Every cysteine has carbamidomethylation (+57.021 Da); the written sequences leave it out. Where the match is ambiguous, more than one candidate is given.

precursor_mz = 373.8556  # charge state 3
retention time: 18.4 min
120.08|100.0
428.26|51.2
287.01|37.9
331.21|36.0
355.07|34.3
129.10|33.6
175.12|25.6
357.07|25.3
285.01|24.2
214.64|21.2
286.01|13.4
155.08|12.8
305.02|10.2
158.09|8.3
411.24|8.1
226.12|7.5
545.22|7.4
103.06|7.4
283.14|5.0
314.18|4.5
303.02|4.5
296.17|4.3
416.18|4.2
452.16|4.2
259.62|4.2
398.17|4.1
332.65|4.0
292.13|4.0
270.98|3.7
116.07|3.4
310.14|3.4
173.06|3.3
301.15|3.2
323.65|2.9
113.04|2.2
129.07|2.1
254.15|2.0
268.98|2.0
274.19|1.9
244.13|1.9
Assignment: GDKDEFPGVR
Match confidence: 99%
Close rivals: none
Modified residues: none
Mass error: +8.3 ppm
Share of listed intensity explained: 56%
From protein: Aggrecan core protein (ACAN, P16112)
Precursor neutral mass: 1118.545 Da
Specificity: one end was not made by the enzyme
Order taken from the database: G1-D2
Peak identities: y1 175.12, y2 274.19, y3 331.21, y4 428.26, y4^2 214.64, b2 173.06, b3 301.15, b4 416.18, b5 545.22, y1-17 158.09, y3-17 314.18, y4-17 411.24, b3-18 283.14, b4-18 398.17, int. PG 155.08, int. DK 244.13, int. PGV 254.15, imm F 120.08

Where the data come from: Sample species: Homo sapiens. The sample: material: articular cartilage; extract: middle zone. Protein cleavage by trypsin. Recorded on Q Exactive.